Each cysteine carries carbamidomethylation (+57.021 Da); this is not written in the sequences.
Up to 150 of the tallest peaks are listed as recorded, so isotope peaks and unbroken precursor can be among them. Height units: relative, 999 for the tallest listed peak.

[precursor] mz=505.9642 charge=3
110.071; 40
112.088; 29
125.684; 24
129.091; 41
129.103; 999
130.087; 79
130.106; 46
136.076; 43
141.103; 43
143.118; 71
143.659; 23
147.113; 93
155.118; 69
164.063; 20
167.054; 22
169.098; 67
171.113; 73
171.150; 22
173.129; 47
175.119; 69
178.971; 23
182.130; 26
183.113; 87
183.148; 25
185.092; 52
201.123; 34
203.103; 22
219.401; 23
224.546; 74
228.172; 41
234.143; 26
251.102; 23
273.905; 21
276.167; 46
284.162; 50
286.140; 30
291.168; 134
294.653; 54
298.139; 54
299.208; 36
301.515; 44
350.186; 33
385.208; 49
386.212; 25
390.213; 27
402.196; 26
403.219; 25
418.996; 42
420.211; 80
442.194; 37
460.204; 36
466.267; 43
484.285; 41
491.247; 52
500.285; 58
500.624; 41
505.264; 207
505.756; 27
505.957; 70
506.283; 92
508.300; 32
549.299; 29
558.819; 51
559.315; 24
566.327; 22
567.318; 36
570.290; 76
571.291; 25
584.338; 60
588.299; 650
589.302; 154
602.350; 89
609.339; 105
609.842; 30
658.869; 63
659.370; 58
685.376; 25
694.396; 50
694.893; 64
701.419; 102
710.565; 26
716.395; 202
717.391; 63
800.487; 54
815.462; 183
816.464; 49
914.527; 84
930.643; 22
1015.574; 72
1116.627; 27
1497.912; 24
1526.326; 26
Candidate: KAVTTTVVKPAEGSK
Certainty: 99%
Alternative assignments: n/a
Formula: C66H118N18O22; Matched intensity: 74%; Cleavages seen: 14 of 14; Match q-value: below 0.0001; Neutral mass: 1514.871 Da; Residues whose order the peaks leave open: none
Peak identities:
129.103: y(1)-H2O
588.299: y(6)
716.395: y(7)
815.462: y(8)
589.302: y(6) iso1
291.168: y(3)
609.339: y(12)++
701.419: b(7)
147.113: y(1)
602.350: b(6)
183.113: b(2)-NH3
914.527: y(9)
420.211: y(4)
130.087: y(1)-NH3
570.290: y(6)-H2O
171.113: int(AV)
1015.574: y(10)
143.118: int(AV-CO)
169.098: int(PA)
694.893: y(14)++ iso1
658.869: y(13)++
584.338: b(6)-H2O
659.370: y(13)++ iso1
500.285: prec-NH3+++
800.487: b(8)
294.653: y(6)++
298.139: int(PAE)
491.247: y(5)
185.092: int(TT-H2O)
558.819: y(11)++
694.396: y(14)++
816.464: y(8) iso1
173.129: int(VT-CO)
130.106: y(1)-H2O iso1
141.103: b(3)-H2O++
500.624: prec-NH3+++ iso1
228.172: int(VK)
442.194: int(PAEGS)
299.208: b(3)
201.123: int(VT)
350.186: y(7)-NH3++
508.300: y(10)++
609.842: y(12)++ iso1
286.140: y(6)-NH3++
1116.627: y(11)
182.130: b(2)-H2O
234.143: y(2)
402.196: y(4)-H2O
571.291: y(6)-H2O iso1
403.219: int(VTTT)
203.103: int(TT)

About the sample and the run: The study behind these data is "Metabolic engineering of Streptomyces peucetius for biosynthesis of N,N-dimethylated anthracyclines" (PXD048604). Sampled organism(s): Streptomyces peucetius subsp. caesius. Enzyme: trypsin. Instrument = Q Exactive HF; fragmentation = HCD.